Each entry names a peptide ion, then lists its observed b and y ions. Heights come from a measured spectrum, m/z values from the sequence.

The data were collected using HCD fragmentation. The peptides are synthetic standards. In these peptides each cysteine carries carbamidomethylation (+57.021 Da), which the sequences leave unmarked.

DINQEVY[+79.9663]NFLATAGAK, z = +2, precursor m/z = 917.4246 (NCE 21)
1491.688(20) [y_13]
1488.641(40) [b_12]
1387.593(110) [b_11]
1363.629(230) [y_12]
1316.556(110) [b_10]
1234.587(480) [y_11]
1203.472(140) [b_9]
1135.518(649) [y_10]
1056.403(20) [b_8]
942.360(80) [b_7]
892.489(170) [y_9]
859.911(30) [y_15^2]
803.369(999) [y_14^2]
778.446(90) [y_8]
746.348(290) [y_13^2]
699.331(230) [b_6]
631.377(160) [y_7]
600.262(340) [b_5]
518.293(340) [y_6]
471.220(220) [b_4]
447.256(340) [y_5]
346.208(190) [y_4]
343.161(120) [b_3]
275.171(190) [y_3]
229.118(50) [b_2]
218.150(30) [y_2]
147.113(30) [y_1]

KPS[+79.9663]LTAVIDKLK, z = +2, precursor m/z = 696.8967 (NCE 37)
1005.502(143) [b_9]
1000.640(184) [y_9]
890.475(163) [b_8]
887.556(122) [y_8]
777.391(245) [b_7]
503.319(143) [y_4]
388.292(224) [y_3]
260.197(469) [y_2]
226.155(999) [b_2]
147.113(755) [y_1]

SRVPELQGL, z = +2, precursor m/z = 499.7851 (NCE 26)
867.468(250) [b_8]
810.447(999) [b_7]
755.430(40) [y_7]
682.388(719) [b_6]
656.361(80) [y_6]
569.304(529) [b_5]
440.262(20) [b_4]
434.238(190) [b_8^2]
430.266(40) [y_4]
405.727(210) [b_7^2]
343.209(150) [b_3]
341.698(180) [b_6^2]
317.182(110) [y_3]
285.156(20) [b_5^2]
244.140(50) [b_2]
189.123(629) [y_2]
132.102(210) [y_1]

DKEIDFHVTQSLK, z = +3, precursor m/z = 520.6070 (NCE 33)
1074.558(140) [y_9]
984.479(40) [b_8]
959.531(80) [y_8]
885.410(90) [b_7]
812.462(260) [y_7]
748.351(170) [b_6]
722.893(30) [y_12^2]
675.404(999) [y_6]
658.846(589) [y_11^2]
650.812(120) [b_11^2]
607.296(70) [b_10^2]
601.283(270) [b_5]
594.325(390) [y_10^2]
576.335(859) [y_5]
543.267(50) [b_9^2]
537.783(320) [y_9^2]
492.743(40) [b_8^2]
486.256(170) [b_4]
480.269(809) [y_8^2]
475.287(100) [y_4]
443.209(180) [b_7^2]
406.735(599) [y_7^2]
373.172(290) [b_3]
347.229(210) [y_3]
260.197(130) [y_2]
244.129(280) [b_2]
147.113(480) [y_1]

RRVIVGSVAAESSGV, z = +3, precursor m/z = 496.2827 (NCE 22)
685.381(999) [b_14^2]
656.870(839) [b_13^2]
613.354(410) [b_12^2]
569.838(509) [b_11^2]
505.317(200) [b_10^2]
469.798(110) [b_9^2]
434.280(30) [b_8^2]
349.172(50) [y_4]
262.140(120) [y_3]
175.108(340) [y_2]
118.086(180) [y_1]

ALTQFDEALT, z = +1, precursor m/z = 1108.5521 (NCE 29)
989.494(586) [b_9]
924.431(87) [y_8]
876.410(348) [b_8]
805.373(239) [b_7]
676.330(543) [b_6]
561.303(152) [b_5]
414.235(174) [b_4]
286.176(217) [b_3]
185.128(999) [b_2]

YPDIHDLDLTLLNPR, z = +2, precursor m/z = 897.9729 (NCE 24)
1534.822(375) [y_13]
1523.774(375) [b_13]
1306.711(874) [y_11]
1169.652(999) [y_10]
1054.625(375) [y_9]
969.431(250) [b_8]
941.541(250) [y_8]
826.515(624) [y_7]
816.441(749) [y_14^2]
767.915(749) [y_13^2]
710.401(999) [y_12^2]
653.859(999) [y_11^2]
626.293(500) [b_5]
489.234(250) [b_4]
386.215(375) [y_3]
376.150(375) [b_3]
272.172(250) [y_2]

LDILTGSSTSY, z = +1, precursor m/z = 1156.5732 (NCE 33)
975.499(80) [b_10]
702.294(170) [y_7]
700.388(180) [b_7]
613.356(90) [b_6]
601.246(80) [y_6]
556.334(230) [b_5]
457.193(80) [y_4]
455.286(190) [b_4]
370.161(110) [y_3]
342.202(999) [b_3]
269.113(150) [y_2]
229.118(260) [b_2]
182.081(60) [y_1]

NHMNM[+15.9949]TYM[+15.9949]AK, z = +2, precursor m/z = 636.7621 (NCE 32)
1126.411(30) [b_9]
1055.374(30) [b_8]
1021.415(230) [y_8]
908.339(50) [b_7]
890.375(180) [y_7]
776.332(60) [y_6]
745.276(70) [b_6]
644.228(30) [b_5]
629.296(70) [y_5]
579.741(220) [y_9^2]
528.249(80) [y_4]
497.193(50) [b_4]
454.673(20) [b_7^2]
383.150(250) [b_3]
365.185(110) [y_3]
252.109(999) [b_2]
218.150(170) [y_2]
147.113(110) [y_1]

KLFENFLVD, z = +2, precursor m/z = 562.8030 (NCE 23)
991.561(170) [b_8]
892.493(999) [b_7]
779.409(529) [b_6]
632.340(50) [b_5]
518.297(20) [b_4]
496.284(40) [b_8^2]
446.750(180) [b_7^2]
390.208(70) [b_6^2]
389.255(10) [b_3]
346.197(20) [y_3]
233.113(300) [y_2]
134.045(100) [y_1]